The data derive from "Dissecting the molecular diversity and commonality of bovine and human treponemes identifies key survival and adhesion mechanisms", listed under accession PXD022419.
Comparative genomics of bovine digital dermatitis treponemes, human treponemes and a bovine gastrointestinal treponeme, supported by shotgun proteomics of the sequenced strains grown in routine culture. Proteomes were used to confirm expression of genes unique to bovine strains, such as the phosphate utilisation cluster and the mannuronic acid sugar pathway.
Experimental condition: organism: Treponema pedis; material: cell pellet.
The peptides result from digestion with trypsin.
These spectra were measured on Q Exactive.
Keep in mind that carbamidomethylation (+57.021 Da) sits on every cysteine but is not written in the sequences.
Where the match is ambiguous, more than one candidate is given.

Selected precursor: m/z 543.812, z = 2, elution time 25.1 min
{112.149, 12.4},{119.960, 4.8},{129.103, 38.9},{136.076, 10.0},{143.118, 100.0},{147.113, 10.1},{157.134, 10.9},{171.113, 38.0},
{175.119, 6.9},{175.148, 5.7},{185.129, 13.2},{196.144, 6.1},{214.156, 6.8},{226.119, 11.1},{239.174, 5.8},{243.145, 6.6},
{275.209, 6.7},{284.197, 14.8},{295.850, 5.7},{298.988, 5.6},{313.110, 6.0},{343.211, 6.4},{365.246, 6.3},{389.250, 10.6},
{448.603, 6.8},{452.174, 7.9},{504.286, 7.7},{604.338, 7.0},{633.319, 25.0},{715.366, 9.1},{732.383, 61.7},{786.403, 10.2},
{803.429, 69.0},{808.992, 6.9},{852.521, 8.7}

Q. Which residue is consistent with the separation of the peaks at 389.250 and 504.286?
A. The match is aspartate (D): gap 115.036, residue mass 115.027.

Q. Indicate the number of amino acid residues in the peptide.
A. Residues: 10.

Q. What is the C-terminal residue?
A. K = lysine.

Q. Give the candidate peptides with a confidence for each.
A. GIIAVEDNKK
Conf.: 0.99
Other candidates: none

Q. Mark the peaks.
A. y1-H2O = 129.103; a2 = 143.118; y1 = 147.113; internal IA-CO = 157.134; b2 = 171.113; internal IA = 185.129; internal NK = 243.145; y2 = 275.209; b3 = 284.197; y3 = 389.250; y4 = 504.286; y5 = 633.319; y6-NH3 = 715.366; y6 = 732.383; y7-NH3 = 786.403; y7 = 803.429